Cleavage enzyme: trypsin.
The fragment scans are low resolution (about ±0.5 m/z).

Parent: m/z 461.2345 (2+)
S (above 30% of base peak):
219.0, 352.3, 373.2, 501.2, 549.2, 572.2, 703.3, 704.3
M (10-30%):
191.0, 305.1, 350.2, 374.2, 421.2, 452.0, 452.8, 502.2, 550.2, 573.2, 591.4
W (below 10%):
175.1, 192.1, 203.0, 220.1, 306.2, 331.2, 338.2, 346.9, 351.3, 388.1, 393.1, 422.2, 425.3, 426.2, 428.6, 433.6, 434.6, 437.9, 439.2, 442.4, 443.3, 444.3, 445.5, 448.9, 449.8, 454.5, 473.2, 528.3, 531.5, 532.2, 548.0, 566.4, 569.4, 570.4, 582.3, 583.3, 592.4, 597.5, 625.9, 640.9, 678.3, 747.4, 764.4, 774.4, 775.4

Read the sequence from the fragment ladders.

The uncharged mass of the precursor at m/z 461.2345 (2+) is 920.454 Da.

y series from the C-terminal end, starting value H2O + H+ (19.018):
y1 175.1: +156.1 = R
y3 373.2: +198.1 = possibly P + T, or V + V
y4 501.2: +128.0 = K/Q
y5 572.2: +71.0 = A
y6 703.3: +131.1 = M
y7 774.4: +71.1 = A
Remaining mass between the last y ion and MH+: 147.1 = F

Beginning at a proton (1.007), read the b ions from the N-terminus:
b2 219.0: +218.0 = possibly A + F, or A + M(+15.99), or M + S
b3 350.2: +131.2 = M
b4 421.2: +71.0 = A
b5 549.2: +128.0 = K/Q
b7 747.4: +198.2 = possibly P + T, or V + V
MH+ less water exceeds the last b ion by 156.1, corresponding to R

From these steps alone: FAMA(K/Q)<198.2>R.

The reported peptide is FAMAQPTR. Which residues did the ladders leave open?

PT accounts for the 198.2 gap (calc. 198.100).
The peptide's calculated mass is 920.454 Da.

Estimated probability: 99%
Peak annotations:
m/z 703.3: y6
m/z 373.2: y3
m/z 572.2: y5
m/z 352.3: y6^2
m/z 501.2: y4
m/z 549.2: b5
m/z 219.0: b2
m/z 704.3: y6 M+1
m/z 421.2: b4
m/z 191.0: a2
m/z 350.2: b3
m/z 452.0: prec-H2O^2
m/z 573.2: y5 M+1
m/z 502.2: y4 M+1
m/z 374.2: y3 M+1
m/z 550.2: b5 M+1
m/z 774.4: y7
m/z 422.2: b4 M+1
m/z 532.2: b5-NH3
m/z 775.4: y7 M+1
m/z 351.3: b3 M+1
m/z 747.4: b7
m/z 175.1: y1